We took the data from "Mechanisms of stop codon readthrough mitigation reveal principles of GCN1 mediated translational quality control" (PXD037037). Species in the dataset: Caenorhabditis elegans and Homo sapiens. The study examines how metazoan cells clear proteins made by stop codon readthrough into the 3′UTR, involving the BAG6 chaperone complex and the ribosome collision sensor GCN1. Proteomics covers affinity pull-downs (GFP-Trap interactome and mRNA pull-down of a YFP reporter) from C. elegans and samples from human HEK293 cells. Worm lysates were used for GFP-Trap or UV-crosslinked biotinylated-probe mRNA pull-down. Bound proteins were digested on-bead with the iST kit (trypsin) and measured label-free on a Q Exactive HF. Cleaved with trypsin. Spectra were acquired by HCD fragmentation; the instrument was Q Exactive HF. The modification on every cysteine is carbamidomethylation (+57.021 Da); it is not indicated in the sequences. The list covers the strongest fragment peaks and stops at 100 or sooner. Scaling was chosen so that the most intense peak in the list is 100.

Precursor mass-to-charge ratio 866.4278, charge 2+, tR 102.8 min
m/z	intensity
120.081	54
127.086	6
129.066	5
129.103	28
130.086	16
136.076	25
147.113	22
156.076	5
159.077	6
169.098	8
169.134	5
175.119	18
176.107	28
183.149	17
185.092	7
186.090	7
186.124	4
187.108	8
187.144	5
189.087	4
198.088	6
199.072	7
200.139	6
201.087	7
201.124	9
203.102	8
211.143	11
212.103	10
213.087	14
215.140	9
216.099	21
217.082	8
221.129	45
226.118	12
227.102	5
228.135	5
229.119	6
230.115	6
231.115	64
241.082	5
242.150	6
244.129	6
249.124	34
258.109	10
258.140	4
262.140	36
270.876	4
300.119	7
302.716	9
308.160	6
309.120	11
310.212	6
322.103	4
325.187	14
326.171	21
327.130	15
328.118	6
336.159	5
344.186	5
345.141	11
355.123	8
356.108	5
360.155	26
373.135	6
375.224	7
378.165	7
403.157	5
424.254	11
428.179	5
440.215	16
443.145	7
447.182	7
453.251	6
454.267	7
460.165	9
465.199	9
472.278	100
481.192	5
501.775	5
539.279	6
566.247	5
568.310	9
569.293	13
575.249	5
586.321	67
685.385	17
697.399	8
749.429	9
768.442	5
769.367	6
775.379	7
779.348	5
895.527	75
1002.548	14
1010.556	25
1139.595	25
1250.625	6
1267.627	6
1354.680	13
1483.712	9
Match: FTESQEDPLVNPIDK
ID confidence: 99%
Other candidates: none in contention
PTMs: none
Backbone bonds with an ion: 12 of 14
Protein's organism: Caenorhabditis elegans
Measured neutral mass: 1730.841 Da
Peak identities: 120.081 imm F, 129.103 y1-H2O, 130.086 y1-NH3, 147.113 y1, 183.149 PL-CO internal, 185.092 DP-CO internal, 189.087 ES-CO internal, 198.088 SQ-H2O internal, 199.072 ES-H2O internal, 201.124 ID-CO internal, 211.143 PL internal, 212.103 NP internal, 213.087 DP internal, 216.099 SQ internal, 217.082 ES internal, 221.129 a2, 229.119 ID internal, 230.115 QE-CO internal, 231.115 b2-H2O, 244.129 y2-H2O, 249.124 b2, 258.109 QE internal, 262.140 y2, 310.212 PLV internal, 325.187 NPI internal, 326.171 DPL internal, 327.130 ESQ-H2O internal, 345.141 ESQ internal, 355.123 QED-H2O internal, 360.155 b3-H2O, 373.135 QED internal, 375.224 y3, 378.165 b3, 424.254 PLVN internal, 440.215 NPID internal, 447.182 b4-H2O, 454.267 y4-H2O, 460.165 SQED internal, 465.199 b4, 472.278 y4, 568.310 y5-H2O, 569.293 y5-NH3, 575.249 b5-H2O, 586.321 y5, 685.385 y6, 895.527 y8, 1010.556 y9, 1139.595 y10, 1250.625 y11-NH3, 1354.680 y12, 1483.712 y13